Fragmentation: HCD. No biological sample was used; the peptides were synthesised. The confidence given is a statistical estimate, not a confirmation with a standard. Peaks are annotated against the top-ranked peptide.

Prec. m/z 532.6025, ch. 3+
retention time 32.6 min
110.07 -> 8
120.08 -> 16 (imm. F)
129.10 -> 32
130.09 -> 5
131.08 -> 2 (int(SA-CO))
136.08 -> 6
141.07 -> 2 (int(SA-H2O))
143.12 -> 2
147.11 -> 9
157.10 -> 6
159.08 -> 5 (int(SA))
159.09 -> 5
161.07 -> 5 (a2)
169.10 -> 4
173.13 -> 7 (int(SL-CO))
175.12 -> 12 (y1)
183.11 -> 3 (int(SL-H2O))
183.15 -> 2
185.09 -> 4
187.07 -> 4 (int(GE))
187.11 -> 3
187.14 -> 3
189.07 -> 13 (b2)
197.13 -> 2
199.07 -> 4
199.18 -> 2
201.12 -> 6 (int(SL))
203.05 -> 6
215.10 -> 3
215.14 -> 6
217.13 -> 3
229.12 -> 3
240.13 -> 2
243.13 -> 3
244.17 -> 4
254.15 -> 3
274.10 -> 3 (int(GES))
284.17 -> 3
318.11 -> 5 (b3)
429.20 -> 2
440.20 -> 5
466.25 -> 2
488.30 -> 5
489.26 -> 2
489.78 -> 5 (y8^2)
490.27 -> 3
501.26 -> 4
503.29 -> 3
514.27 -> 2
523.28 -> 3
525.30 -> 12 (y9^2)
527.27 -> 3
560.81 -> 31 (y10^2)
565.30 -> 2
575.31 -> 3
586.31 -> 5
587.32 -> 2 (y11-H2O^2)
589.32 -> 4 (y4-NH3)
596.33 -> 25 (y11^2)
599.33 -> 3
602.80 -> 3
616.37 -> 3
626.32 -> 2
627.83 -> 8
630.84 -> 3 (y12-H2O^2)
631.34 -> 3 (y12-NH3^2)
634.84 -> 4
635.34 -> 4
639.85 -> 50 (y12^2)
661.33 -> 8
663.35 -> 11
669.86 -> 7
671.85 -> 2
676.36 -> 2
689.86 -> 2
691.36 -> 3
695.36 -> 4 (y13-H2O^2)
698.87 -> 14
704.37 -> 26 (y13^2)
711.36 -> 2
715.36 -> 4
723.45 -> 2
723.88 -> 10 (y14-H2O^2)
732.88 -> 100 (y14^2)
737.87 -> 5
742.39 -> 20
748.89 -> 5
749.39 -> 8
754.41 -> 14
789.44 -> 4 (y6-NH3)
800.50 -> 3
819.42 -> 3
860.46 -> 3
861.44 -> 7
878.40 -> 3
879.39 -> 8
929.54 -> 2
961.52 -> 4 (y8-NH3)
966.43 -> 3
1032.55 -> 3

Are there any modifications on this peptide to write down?
None.

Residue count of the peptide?
Residues: 15.

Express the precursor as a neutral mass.
The m/z less the proton mass (1.00728), all multiplied by 3, is 1594.786 Da.

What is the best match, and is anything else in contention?
* MGESAAATASLFQRR | 0.99